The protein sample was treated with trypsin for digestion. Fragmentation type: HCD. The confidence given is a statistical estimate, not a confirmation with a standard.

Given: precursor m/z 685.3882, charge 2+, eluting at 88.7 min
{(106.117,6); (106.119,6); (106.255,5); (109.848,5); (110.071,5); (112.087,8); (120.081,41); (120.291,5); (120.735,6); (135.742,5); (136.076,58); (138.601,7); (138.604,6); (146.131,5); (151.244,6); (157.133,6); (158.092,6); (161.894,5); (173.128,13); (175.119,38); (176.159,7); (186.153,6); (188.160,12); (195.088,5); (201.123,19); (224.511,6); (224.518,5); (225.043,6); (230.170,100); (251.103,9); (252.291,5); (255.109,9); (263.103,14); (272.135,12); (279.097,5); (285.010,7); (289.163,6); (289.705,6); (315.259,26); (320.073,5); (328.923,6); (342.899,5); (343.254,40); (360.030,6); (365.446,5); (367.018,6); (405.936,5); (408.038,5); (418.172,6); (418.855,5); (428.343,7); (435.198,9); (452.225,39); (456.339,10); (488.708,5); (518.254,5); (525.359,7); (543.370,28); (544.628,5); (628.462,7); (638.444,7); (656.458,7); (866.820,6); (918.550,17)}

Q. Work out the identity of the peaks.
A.
| m/z | ion |
|---|---|
| 175.12 | y1 +R |
| 289.16 | y2 +N |
| 452.23 | y3 +Y |
| 343.25 | b1 +(tmt)-L |
| 456.34 | b2 +I |
| 543.37 | b3 +S |
| 656.46 | b4 +I |
| 918.55 | b6 +FD |
| 158.09 | y1-NH3 |
| 272.14 | y2-NH3 |
| 435.20 | y3-NH3 |
| 525.36 | b3-H2O |
| 638.44 | b4-H2O |
| 315.26 | a1 |
| 428.34 | a2 |
| 628.46 | a4 |
| 173.13 | internal-IS-CO |
| 201.12 | internal-IS |
| 251.10 | internal-DY-CO |
| 263.10 | internal-FD |
| 279.10 | internal-DY |
| 112.09 | immonium R-NH3 |
| 120.08 | immonium F |
| 136.08 | immonium Y |
| 230.17 | tag ion |

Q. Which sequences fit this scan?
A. (tmt)-LISIFDYNR (prob. 0.99)

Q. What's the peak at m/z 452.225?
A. Ion: y3. m/z: 452.225. Corresponds to the last 3 residues (YNR), charge 1+.